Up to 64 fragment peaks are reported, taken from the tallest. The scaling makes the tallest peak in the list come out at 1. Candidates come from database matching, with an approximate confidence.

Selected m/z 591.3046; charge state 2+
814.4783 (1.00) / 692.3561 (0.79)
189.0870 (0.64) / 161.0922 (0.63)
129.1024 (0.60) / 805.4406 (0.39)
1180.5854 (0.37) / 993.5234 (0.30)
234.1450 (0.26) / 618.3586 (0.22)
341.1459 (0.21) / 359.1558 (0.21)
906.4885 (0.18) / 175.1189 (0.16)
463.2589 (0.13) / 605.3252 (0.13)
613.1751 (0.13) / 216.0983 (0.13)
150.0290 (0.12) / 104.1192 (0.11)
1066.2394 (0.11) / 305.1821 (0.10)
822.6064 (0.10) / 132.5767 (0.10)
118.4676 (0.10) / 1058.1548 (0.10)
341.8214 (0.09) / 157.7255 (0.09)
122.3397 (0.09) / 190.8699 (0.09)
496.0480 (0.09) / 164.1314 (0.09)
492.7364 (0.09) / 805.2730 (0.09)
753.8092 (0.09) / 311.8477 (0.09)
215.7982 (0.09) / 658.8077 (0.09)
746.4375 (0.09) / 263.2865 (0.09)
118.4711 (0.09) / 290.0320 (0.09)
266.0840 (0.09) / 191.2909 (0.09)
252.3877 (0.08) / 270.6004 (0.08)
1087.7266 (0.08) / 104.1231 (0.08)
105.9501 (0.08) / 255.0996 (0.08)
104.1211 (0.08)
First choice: TSSTISSNVASK
Posterior probability: 99%
Runners-up: none close
Elemental formula: C47H84N14O21
Monoisotopic mass: 1180.5935 Da
Precursor mass error: +0.9 ppm
Backbone bonds with an ion: 7 of 11
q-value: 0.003
Taxon: Homo sapiens
Termini: one end was not made by the enzyme
Marked peaks:
814.4783 (1.00) ? / 692.3561 (0.79) y7
189.0870 (0.64) b2 / 161.0922 (0.63) a2
129.1024 (0.60) y1-H2O / 805.4406 (0.39) y8
1180.5854 (0.37) ? / 993.5234 (0.30) y10
234.1450 (0.26) y2 / 618.3586 (0.22) ?
341.1459 (0.21) ? / 359.1558 (0.21) b4-H2O
906.4885 (0.18) y9 / 175.1189 (0.16) ?
463.2589 (0.13) ? / 605.3252 (0.13) y6
613.1751 (0.13) ? / 216.0983 (0.13) ?
150.0290 (0.12) ? / 104.1192 (0.11) ?
1066.2394 (0.11) ? / 305.1821 (0.10) y3
822.6064 (0.10) ? / 132.5767 (0.10) ?
118.4676 (0.10) ? / 1058.1548 (0.10) ?
341.8214 (0.09) ? / 157.7255 (0.09) ?
122.3397 (0.09) ? / 190.8699 (0.09) ?
496.0480 (0.09) ? / 164.1314 (0.09) ?
492.7364 (0.09) ? / 805.2730 (0.09) ?
753.8092 (0.09) ? / 311.8477 (0.09) ?
215.7982 (0.09) ? / 658.8077 (0.09) ?
746.4375 (0.09) ? / 263.2865 (0.09) ?
118.4711 (0.09) ? / 290.0320 (0.09) ?
266.0840 (0.09) ? / 191.2909 (0.09) ?
252.3877 (0.08) ? / 270.6004 (0.08) ?
1087.7266 (0.08) ? / 104.1231 (0.08) ?
105.9501 (0.08) ? / 255.0996 (0.08) ?
104.1211 (0.08) ?

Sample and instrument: Biological source: Mus musculus. The digest was prepared with trypsin. MS/MS acquired on Q Exactive HF. Fragments with a clear isotope pattern were recalculated as singly charged ions.